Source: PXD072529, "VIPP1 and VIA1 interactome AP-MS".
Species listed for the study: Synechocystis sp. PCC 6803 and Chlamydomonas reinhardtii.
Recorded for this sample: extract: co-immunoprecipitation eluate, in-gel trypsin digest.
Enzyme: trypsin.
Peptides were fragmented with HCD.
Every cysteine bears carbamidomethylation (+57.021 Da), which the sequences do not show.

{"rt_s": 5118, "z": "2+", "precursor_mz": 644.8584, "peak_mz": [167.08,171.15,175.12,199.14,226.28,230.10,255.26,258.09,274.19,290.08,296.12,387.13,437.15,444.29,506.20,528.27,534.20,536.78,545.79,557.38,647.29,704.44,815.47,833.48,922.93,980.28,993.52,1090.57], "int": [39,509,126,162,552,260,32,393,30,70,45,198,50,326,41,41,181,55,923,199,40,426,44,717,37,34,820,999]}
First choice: VVPCEFIGIVR
Probability: 99%
Elemental formula: C59H97N15O15S | Intensity explained: 89% | Cleavages seen: 8 of 10 | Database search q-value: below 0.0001 | Measured neutral mass: 1287.702 Da | Order not fixed by the main ion series: G8-I9
Annotated peaks: 171.15 a2; 175.12 y1; 199.14 b2; 230.10 int. PC-CO; 258.09 int. PC; 274.19 y2; 290.08 int. CE; 387.13 int. PCE; 437.15 int. CEF; 444.29 y4; 534.20 int. PCEF; 536.78 y9-H2O++; 545.79 y9++; 557.38 y5; 647.29 int. PCEFI; 704.44 y6; 815.47 y7-H2O; 833.48 y7; 993.52 y8; 1090.57 y9